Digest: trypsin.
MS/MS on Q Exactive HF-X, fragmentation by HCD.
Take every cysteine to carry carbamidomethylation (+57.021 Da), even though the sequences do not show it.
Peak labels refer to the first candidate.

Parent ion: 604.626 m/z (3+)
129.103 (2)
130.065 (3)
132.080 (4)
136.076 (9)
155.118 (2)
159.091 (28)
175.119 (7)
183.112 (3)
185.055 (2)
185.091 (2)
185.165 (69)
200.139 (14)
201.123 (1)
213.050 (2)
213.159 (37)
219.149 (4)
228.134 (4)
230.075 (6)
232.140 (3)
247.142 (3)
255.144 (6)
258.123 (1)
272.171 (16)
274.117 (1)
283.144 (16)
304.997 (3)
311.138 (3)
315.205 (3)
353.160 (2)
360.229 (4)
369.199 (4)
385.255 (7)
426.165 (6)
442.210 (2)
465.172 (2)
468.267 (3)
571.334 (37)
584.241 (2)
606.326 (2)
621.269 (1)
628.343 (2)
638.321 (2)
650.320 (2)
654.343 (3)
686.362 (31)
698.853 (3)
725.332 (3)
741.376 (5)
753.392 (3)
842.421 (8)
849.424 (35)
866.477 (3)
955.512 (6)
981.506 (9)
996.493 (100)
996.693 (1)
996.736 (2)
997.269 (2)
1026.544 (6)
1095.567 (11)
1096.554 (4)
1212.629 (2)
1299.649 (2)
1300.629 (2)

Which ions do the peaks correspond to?
175.12 → y(1) +R
232.14 → y(2) +G
369.20 → y(3) +H
468.27 → y(4) +V
654.34 → y(5) +W
741.38 → y(6) +S
842.42 → y(7) +T
955.51 → y(8) +L
1026.54 → y(9) +A
1212.63 → y(10) +W
1299.65 → y(11) +S
650.32 → y(11)++
698.85 → y(12)++ +P
230.08 → b(2) +DN
213.05 → b(2)-NH3
159.09 → immonium W

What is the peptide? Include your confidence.
DNWPSWALTSWVHGR
Match confidence: 99%
Runners-up: none found
Probable co-eluting peptide: IVFYDWLPR (2+), giving b(2) 213.16, y(2) 272.17, b(3) 360.23, y(3) 385.26, y(4) 571.33, y(5) 686.36, y(6) 849.42, y(7) 996.49